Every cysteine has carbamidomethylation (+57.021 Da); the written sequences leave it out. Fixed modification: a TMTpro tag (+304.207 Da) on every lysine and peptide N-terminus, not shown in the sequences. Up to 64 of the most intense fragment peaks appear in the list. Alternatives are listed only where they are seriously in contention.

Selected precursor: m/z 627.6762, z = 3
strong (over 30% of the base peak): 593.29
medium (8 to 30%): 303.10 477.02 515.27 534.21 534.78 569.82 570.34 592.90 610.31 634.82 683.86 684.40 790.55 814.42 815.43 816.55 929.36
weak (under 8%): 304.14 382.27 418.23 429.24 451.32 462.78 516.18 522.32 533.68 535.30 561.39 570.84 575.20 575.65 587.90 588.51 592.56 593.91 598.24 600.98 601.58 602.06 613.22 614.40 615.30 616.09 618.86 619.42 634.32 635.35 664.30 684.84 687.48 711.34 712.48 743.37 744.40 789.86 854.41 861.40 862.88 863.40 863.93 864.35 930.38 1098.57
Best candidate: IVAVGAHDAEVPDGAR (99%)
Mass error: -0.5 ppm; Cleavages seen: 9 of 15; Source protein: allantoinase (KY5_6613, A0A291QIU8); Residues: 35-50; Taxon: Streptomyces formicae
Ion assignments: 303.10 y3, 477.02 b7^2+, 515.27 y5, 516.18 y5 13C, 533.68 y10^2+, 534.78 b8^2+, 569.82 b9^2+, 614.40 y6, 615.30 y6 13C, 634.82 b10^2+, 683.86 b11^2+, 687.48 b4, 743.37 y7, 744.40 b5, 789.86 b13^2+, 814.42 y8, 815.43 b6, 816.55 b6 13C, 929.36 y9, 930.38 y9 13C

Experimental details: The sample was prepared from Streptomyces formicae. Sample conditions: material: whole-cell biomass; medium: SFM agar; time: 5 days growth. The protease here was trypsin. Fragment spectra were generated by CID and measured on Orbitrap Eclipse. MS2 resolution: low (0.5 m/z tolerance).